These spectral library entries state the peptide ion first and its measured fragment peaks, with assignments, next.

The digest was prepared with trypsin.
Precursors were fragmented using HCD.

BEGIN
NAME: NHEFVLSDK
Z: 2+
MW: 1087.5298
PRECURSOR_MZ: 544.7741
Ion m/z|rel. int.|Annotation
84.045|355|immonium E-H2O
84.082|453|immonium K-NH3
86.097|1000|immonium L/I
87.056|120|a1
101.072|356|
102.056|316|immonium E
104.053|354|
110.072|489|immonium H
116.071|144|
120.081|579|immonium F
129.103|551|y1-H2O
130.087|351|y1-NH3
136.076|284|
143.118|341|
147.113|579|y1
155.082|120|
156.077|298|
158.093|106|
159.092|144|
167.082|119|
171.113|313|
173.092|558|
175.119|616|
186.089|114|
186.124|111|
199.107|107|
201.087|965|
204.135|358|
212.103|112|
235.083|259|b2-NH3
246.156|188|
249.123|210|
252.110|285|b2
262.141|138|y2
267.109|113|
270.182|380|
271.181|121|
275.171|571|
277.118|121|
299.172|110|
300.155|176|
344.173|153|
349.172|153|y3
374.240|227|
402.247|123|
407.214|280|
462.254|106|y4
473.284|189|
474.300|105|
487.750|125|y8++
527.747|111|
536.264|151|parent-NH3++
579.258|168|
586.370|167|
587.324|249|
588.343|233|
715.411|148|
716.370|186|
717.390|305|
749.364|137|
788.427|593|
813.422|309|
837.435|118|y7
887.493|299|
END
Reliability: 99%